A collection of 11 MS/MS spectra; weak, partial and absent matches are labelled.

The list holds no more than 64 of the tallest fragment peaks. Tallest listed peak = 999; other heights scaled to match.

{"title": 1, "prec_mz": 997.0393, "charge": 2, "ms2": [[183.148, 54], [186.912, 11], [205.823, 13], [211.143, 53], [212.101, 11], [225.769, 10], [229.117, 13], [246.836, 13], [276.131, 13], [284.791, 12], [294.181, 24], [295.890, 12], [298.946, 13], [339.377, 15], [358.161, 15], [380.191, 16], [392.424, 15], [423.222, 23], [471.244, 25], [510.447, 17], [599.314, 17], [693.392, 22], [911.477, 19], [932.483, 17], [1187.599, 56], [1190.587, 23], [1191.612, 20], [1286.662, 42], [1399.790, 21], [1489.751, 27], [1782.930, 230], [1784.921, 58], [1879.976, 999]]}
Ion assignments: 183.148 [a(2)], 211.143 [b(2)], 212.101 [internal PN], 229.117 [internal EV], 294.181 [y(2)], 358.161 [internal EVE], 380.191 [internal PPNA], 423.222 [y(3)], 471.244 [internal EVEL], 911.477 [y(7)], 1187.599 [y(9)], 1286.662 [y(10)], 1782.930 [y(15)], 1879.976 [y(16)]
Peptide candidates:
1. IPPNATLVFEVELFEFK (fairly confident, 90%)
Cleavages seen: 7 of 16 | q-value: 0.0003

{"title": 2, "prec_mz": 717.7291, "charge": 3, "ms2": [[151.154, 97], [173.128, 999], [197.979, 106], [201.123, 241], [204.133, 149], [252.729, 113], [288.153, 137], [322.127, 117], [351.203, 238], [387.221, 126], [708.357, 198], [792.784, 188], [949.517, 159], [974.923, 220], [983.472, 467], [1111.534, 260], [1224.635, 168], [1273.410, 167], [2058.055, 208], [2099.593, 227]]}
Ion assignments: 173.128 [a(2)], 201.123 [b(2)], 204.133 [y(2)], 288.153 [b(3)], 351.203 [y(3)], 387.221 [internal SSLV], 708.357 [y(6)], 983.472 [y(8)], 1111.534 [y(9)], 1224.635 [y(10)]
Peptide candidates:
1. SLSSLVVQLLQFQEEVFGK (fairly confident, 90%)
Cleavages seen: 8 of 18 | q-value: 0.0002

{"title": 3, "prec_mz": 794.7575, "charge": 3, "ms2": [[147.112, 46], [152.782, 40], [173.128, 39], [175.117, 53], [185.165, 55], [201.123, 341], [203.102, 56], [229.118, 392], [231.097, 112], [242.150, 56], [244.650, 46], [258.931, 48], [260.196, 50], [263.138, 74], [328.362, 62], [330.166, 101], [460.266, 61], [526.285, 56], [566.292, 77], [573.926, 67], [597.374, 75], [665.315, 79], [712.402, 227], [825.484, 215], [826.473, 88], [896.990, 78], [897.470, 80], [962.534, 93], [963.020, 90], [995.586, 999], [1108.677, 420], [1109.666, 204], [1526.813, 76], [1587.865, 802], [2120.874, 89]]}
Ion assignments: 147.112 [y(1)], 201.123 [a(2)], 203.102 [internal ET-CO], 229.118 [b(2)], 231.097 [internal ET], 242.150 [internal LQ], 260.196 [y(2)], 330.166 [b(3)], 597.374 [y(5)], 712.402 [y(6)], 825.484 [y(7)], 896.990 [y(17)-H2O++], 897.470 [y(17)-NH3++], 962.534 [y(18)++], 995.586 [y(9)], 1108.677 [y(10)], 1526.813 [y(14)]
Peptide candidates:
1. VETELQGVCDTVLGLLDSHLIK (confident, 99%)
Cleavages seen: 11 of 21 | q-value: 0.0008

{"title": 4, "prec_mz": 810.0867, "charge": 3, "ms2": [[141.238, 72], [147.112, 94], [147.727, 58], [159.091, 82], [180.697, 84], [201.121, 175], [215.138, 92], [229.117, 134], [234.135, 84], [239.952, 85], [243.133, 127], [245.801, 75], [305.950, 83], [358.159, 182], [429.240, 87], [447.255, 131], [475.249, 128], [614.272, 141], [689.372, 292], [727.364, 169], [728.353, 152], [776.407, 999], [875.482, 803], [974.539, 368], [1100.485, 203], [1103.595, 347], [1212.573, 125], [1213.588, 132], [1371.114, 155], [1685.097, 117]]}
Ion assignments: 147.112 [y(1)], 201.121 [a(2)], 215.138 [internal LE-CO], 229.117 [b(2)], 243.133 [internal LE], 358.159 [b(3)], 429.240 [y(4)-H2O], 447.255 [y(4)], 614.272 [b(5)], 689.372 [y(6)], 727.364 [b(6)], 776.407 [y(7)], 875.482 [y(8)], 974.539 [y(9)], 1103.595 [y(10)], 1212.573 [b(10)]
Peptide candidates:
1. DLEQQLQDELLEVVSELQTAK (confident, 99%)
Cleavages seen: 12 of 20 | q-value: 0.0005

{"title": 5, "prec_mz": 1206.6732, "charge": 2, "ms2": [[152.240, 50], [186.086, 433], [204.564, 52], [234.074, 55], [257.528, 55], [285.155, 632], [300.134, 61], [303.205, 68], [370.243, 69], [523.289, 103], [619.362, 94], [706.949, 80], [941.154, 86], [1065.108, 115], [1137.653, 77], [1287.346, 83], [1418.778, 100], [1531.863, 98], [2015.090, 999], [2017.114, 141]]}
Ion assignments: 186.086 [b(2)], 285.155 [b(3)], 303.205 [y(3)], 523.289 [y(5)], 1418.778 [y(13)], 1531.863 [y(14)], 2015.090 [y(19)]
Peptide candidates:
1. GQVLPADSLLNLVDVELIYGGVK (fairly confident, 90%)
Cleavages seen: 7 of 22 | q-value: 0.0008

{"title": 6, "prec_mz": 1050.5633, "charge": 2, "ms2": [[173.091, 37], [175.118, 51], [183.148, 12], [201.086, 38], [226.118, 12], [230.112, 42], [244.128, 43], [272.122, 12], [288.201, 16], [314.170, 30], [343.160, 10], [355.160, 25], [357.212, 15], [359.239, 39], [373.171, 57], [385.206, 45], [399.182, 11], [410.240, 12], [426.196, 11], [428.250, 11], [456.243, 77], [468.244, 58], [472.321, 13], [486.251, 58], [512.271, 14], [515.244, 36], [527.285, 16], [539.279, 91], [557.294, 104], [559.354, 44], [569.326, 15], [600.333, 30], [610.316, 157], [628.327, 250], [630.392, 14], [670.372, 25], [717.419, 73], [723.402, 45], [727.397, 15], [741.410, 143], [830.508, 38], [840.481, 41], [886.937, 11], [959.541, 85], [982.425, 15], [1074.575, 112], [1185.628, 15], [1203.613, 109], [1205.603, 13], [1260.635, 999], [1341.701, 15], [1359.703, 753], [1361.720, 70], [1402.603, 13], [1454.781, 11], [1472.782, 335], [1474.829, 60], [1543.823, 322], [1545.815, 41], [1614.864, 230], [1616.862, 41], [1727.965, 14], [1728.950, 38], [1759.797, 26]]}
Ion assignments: 173.091 [b(2)], 175.118 [y(1)], 201.086 [internal AE], 226.118 [b(3)-H2O], 244.128 [b(3)], 272.122 [internal AAE], 288.201 [y(2)], 314.170 [internal AEL], 355.160 [b(4)-H2O], 359.239 [y(3)], 373.171 [b(4)], 385.206 [internal AAEL], 468.244 [b(5)-H2O], 472.321 [y(4)], 486.251 [b(5)], 539.279 [b(6)-H2O], 557.294 [b(6)], 559.354 [y(5)], 600.333 [a(7)], 610.316 [b(7)-H2O], 628.327 [b(7)], 630.392 [y(6)], 717.419 [y(7)], 723.402 [b(8)-H2O], 741.410 [b(8)], 830.508 [y(8)], 840.481 [b(9)], 959.541 [y(9)], 1074.575 [y(10)], 1203.613 [y(11)], 1260.635 [y(12)], 1341.701 [y(13)-H2O], 1359.703 [y(13)], 1454.781 [y(14)-H2O], 1472.782 [y(14)], 1543.823 [y(15)], 1614.864 [y(16)], 1727.965 [y(17)]
Peptide candidates:
1. TAAELAAIVGEDELSASLALR (confident, 99%)
Cleavages seen: 19 of 20 | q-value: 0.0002

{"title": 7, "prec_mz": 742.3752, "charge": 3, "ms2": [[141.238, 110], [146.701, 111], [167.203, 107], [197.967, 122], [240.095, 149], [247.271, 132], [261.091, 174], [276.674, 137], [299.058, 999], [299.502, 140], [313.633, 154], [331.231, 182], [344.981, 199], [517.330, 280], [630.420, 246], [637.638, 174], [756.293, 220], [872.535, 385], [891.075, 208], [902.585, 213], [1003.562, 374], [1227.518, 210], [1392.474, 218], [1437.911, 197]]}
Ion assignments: 331.231 [y(3)], 517.330 [y(5)], 630.420 [y(6)], 872.535 [y(8)]
Peptide candidates:
1. EIASTLMESEMMEILSVLAK (tentative, 60%)

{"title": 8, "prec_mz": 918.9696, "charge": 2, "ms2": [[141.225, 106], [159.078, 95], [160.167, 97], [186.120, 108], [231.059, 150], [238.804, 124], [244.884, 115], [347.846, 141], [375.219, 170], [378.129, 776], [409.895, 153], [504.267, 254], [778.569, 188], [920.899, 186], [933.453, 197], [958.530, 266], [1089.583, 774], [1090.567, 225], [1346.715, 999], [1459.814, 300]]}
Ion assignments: 231.059 [b(2)], 375.219 [y(3)], 378.129 [b(3)], 504.267 [y(4)], 958.530 [y(8)], 1089.583 [y(9)], 1346.715 [y(12)], 1459.814 [y(13)]
Peptide candidates:
1. DDFLGSLMIDLIEVEK (fairly confident, 90%)
Cleavages seen: 7 of 15 | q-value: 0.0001

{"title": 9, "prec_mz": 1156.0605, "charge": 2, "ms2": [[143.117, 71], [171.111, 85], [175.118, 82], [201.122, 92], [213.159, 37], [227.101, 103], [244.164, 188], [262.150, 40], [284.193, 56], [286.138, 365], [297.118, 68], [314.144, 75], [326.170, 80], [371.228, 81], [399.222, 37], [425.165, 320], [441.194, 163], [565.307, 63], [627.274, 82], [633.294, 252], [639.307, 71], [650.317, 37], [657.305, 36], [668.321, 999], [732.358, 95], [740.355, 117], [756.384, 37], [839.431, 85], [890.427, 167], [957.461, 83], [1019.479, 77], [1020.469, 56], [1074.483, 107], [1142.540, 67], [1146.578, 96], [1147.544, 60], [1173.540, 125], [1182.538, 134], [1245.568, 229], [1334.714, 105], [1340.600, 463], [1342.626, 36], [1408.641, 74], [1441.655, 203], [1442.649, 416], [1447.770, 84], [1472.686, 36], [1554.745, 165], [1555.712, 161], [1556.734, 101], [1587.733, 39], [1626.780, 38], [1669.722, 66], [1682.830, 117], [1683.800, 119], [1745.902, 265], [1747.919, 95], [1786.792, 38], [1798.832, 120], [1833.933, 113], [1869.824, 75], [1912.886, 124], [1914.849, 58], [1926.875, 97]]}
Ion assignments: 143.117 [a(2)], 171.111 [b(2)], 244.164 [y(2)], 286.138 [b(3)], 326.170 [internal DIP], 371.228 [a(4)], 399.222 [b(4)], 425.165 [internal DPPD], 441.194 [internal PEVD], 627.274 [internal PEVDW], 650.317 [y(6)-H2O], 668.321 [y(6)], 740.355 [internal PEVDWI], 1074.483 [y(9)], 1147.544 [prec-NH3++], 1173.540 [y(10)], 1472.686 [y(12)], 1587.733 [y(13)], 1626.780 [b(14)-NH3], 1798.832 [y(15)-NH3], 1912.886 [y(16)]
Peptide candidates:
1. GLDIPEVDWIVQYDPPDDPK (fairly confident, 90%)
Cleavages seen: 9 of 19 | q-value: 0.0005

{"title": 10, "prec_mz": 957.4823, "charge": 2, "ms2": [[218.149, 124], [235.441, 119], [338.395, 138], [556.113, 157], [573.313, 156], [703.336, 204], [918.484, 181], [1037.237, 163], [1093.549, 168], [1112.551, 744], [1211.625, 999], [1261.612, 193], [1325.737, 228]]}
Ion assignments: 218.149 [y(2)], 703.336 [b(6)], 1112.551 [y(9)], 1211.625 [y(10)]
Peptide candidates:
1. LSMEELVEFFQETLAK (tentative, 60%)

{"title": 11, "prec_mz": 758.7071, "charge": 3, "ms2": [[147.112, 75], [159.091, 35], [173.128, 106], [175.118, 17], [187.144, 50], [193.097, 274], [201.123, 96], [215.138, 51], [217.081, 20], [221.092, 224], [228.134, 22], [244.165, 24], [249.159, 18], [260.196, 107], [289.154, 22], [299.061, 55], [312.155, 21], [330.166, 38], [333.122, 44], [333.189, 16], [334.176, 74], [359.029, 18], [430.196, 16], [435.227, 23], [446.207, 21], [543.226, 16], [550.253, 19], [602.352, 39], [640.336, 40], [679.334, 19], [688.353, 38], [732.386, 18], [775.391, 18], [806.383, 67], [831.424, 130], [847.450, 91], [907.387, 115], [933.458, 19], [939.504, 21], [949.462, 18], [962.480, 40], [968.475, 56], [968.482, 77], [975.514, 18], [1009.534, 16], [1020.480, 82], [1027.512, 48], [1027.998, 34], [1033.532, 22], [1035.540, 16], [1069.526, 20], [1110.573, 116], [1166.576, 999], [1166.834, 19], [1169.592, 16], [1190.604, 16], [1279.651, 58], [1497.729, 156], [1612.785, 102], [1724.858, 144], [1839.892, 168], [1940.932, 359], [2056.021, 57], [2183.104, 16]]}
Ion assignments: 147.112 [y(1)], 187.144 [internal LT-CO], 193.097 [a(2)], 215.138 [internal LT], 217.081 [internal TD], 221.092 [b(2)], 228.134 [internal LN], 260.196 [y(2)], 312.155 [internal LTD-H2O], 330.166 [internal LTD], 333.122 [internal NSM], 334.176 [b(3)], 435.227 [b(4)], 446.207 [internal LNSM], 550.253 [b(5)], 602.352 [y(5)], 640.336 [y(12)++], 806.383 [y(15)++], 831.424 [y(8)], 968.482 [y(9)], 1027.512 [y(19)++], 1069.526 [y(10)], 1166.576 [y(11)], 1279.651 [y(12)], 1497.729 [y(14)], 1724.858 [y(16)], 1839.892 [y(17)], 1940.932 [y(18)]
Peptide candidates:
1. GYLTDLNSMIPTHGGDINDIK (confident, 99%)
Cleavages seen: 14 of 20 | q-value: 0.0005

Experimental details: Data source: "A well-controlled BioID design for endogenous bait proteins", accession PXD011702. Sample source (organism): Homo sapiens. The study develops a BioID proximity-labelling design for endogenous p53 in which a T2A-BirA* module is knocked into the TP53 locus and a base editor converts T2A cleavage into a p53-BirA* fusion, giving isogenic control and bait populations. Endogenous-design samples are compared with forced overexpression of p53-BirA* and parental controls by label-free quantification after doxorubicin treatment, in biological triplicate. Peptides were produced with trypsin as the protease. Acquisition was done on Q Exactive. Peaks come from MaxQuant's processed lists, in which most multiply charged fragments are given as 1+.